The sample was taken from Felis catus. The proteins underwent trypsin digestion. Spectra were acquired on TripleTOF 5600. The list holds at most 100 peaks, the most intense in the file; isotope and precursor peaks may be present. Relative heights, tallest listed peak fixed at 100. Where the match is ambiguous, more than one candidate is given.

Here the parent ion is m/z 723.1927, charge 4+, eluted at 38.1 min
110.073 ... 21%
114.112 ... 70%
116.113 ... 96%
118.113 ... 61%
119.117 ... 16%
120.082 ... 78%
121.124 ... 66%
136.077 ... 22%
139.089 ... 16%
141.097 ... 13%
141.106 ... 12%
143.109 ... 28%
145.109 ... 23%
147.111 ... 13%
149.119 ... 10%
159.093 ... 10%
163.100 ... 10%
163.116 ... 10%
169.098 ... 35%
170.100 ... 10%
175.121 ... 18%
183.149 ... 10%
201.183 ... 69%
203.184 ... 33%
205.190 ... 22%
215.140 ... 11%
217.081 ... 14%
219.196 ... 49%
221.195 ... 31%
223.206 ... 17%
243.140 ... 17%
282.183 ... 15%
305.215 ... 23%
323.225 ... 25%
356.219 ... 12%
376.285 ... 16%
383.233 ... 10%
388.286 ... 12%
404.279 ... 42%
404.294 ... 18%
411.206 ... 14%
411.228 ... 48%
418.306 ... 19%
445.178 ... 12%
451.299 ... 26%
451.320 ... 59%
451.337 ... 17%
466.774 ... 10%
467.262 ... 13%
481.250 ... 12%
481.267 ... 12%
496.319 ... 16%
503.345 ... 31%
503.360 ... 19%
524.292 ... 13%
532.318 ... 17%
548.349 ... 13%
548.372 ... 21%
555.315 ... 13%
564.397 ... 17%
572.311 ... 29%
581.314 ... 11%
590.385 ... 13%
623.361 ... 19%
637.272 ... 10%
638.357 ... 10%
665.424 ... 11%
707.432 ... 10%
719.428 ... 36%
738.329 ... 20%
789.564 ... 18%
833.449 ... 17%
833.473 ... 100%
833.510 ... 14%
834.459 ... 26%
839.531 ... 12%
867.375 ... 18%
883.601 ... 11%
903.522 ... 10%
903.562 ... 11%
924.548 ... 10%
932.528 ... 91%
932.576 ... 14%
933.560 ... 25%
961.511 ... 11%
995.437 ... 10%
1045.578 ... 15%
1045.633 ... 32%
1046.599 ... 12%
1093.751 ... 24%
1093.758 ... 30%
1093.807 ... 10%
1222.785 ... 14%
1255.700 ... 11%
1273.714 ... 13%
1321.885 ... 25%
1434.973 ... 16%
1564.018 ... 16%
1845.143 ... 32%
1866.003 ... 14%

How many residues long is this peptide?
It contains 18 residues.

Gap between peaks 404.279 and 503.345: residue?
Observed difference: 99.066. Matching residue: valine (V). Residue mass: 99.068.

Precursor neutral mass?
Take the m/z, subtract 1.00728, multiply what remains by 4, and you get 2888.742 Da.

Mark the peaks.
451.32 = y1 +K[iTRAQ8plex] | 883.60 = y2 +K[iTRAQ8plex] | 1093.76 = y4 +PI | 1222.79 = y5 +E | 1321.89 = y6 +V | 1434.97 = y7 +L | 1564.02 = y8 +E | 1845.14 = y11 +PAL | 404.28 = b1 +[iTRAQ8plex]-V | 503.35 = b2 +V | 590.39 = b3 +S | 719.43 = b4 +E | 833.47 = b5 +N | 932.53 = b6 +V | 1045.63 = b7 +I | 376.29 = a1 | 282.18 = internal IPA | 356.22 = internal LEL | 411.23 = internal PALE | 305.22 = tag ion | 114.11 = reporter ion | 116.11 = reporter ion | 118.11 = reporter ion | 119.12 = reporter ion

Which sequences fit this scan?
[iTRAQ8plex]-VVSENVIPALELVEPIK[iTRAQ8plex]K[iTRAQ8plex] (fairly high, 90%)

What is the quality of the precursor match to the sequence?
Calculated m/z: 723.2002; error: -10.4 ppm.